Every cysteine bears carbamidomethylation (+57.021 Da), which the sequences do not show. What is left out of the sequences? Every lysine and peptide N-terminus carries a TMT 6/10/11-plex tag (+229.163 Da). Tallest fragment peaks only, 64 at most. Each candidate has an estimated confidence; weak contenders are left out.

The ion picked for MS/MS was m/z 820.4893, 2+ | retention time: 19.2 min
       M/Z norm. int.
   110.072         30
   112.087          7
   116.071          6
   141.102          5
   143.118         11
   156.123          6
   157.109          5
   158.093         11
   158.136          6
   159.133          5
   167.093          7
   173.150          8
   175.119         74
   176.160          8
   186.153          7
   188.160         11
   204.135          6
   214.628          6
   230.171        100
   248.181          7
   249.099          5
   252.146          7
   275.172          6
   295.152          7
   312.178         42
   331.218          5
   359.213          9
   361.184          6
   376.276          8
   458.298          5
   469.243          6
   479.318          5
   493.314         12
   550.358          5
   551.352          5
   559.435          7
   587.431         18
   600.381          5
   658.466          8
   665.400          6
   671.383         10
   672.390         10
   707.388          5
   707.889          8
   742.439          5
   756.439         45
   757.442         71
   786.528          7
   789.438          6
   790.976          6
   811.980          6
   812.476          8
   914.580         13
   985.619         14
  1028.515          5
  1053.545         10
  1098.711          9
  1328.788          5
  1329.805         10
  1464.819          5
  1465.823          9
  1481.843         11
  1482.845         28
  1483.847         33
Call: KAQQAITEHR (near certain, 99%)
Molecular formula: C65[13C]8H124N20[15N]2O20; Precursor mass error: +4.2 ppm; Bond coverage: 9 of 9; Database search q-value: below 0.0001; Source protein: Small ribosomal subunit protein mS26 (Mrps26, Q80ZS3); Protein's organism: Mus musculus; Order taken from the database: none
Annotation: 175.119 -> y1 +R, 312.178 -> y2 +H, 1053.545 -> y9, 587.431 -> b1 +K, 658.466 -> b2 +A, 786.528 -> b3 +Q, 914.580 -> b4 +Q, 985.619 -> b5 +A, 493.314 -> b5^2+, 1098.711 -> b6 +I, 600.381 -> b7^2+ +T, 1328.788 -> b8 +E, 157.109 -> y1-H2O, 158.093 -> y1-NH3, 295.152 -> y2-NH3, 559.435 -> a1, 811.980 -> precursor-NH3^2+, 110.072 -> Imm-H, 112.087 -> Imm-R-NH3, 230.171 -> tag ion, 812.476 -> precursor-NH3^2+ isotope

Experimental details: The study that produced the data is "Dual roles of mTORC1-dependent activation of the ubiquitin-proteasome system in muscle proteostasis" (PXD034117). Taxonomy: Mus musculus. Recorded for this sample: material: skeletal muscle. The proteins had been digested by trypsin. The measurements were made on Q Exactive HF.